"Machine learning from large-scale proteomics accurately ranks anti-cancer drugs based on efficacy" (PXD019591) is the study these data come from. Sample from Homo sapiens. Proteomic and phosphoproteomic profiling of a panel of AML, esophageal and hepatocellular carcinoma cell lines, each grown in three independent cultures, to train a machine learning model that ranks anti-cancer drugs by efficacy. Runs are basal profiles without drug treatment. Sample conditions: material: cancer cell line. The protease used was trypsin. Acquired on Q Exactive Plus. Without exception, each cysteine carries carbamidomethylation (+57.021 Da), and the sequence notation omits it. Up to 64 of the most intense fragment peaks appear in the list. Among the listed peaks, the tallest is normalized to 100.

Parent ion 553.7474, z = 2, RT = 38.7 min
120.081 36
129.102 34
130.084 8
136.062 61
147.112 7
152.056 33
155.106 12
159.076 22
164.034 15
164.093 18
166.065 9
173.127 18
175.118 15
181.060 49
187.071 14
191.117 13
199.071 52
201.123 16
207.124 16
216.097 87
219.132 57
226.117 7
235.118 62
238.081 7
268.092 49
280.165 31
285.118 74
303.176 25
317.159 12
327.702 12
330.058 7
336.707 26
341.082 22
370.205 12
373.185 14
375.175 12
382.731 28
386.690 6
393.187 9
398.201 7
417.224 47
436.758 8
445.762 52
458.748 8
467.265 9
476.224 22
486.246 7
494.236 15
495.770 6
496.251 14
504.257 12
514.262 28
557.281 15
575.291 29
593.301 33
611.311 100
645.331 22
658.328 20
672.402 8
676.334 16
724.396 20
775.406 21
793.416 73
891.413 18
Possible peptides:
  SQS(ph)LPHSATV [99%]
Mods: phosphorylation on S3
Chemical formula: C43H72N13O19P
Calculated monoisotopic mass: 1105.4805 Da
Mass error: -0.2 ppm
Matched intensity: 36%
Backbone bonds with an ion: 5 of 9
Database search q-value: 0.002
Protein: TBC1 domain family member 22A (TBC1D22A, Q8WUA7)
Organism: Homo sapiens
Observed mass: 1105.480 Da
Cleavage: one end was not made by the enzyme
Order not shown by the fragments: S1-Q2, H6-A8, T9-V10
Fragment assignments: b2-NH3 = 199.07 | y2-H2O = 201.12 | b2 = 216.10 | y2 = 219.13 | b3-H3PO4 = 285.12 | int PHSA = 393.19 | b4-H3PO4 = 398.20 | int PHSAT = 494.24 | y5-H2O = 496.25 | y5 = 514.26 | y6-H2O = 593.30 | y6 = 611.31 | y7 = 724.40 | y8-H3PO4 = 793.42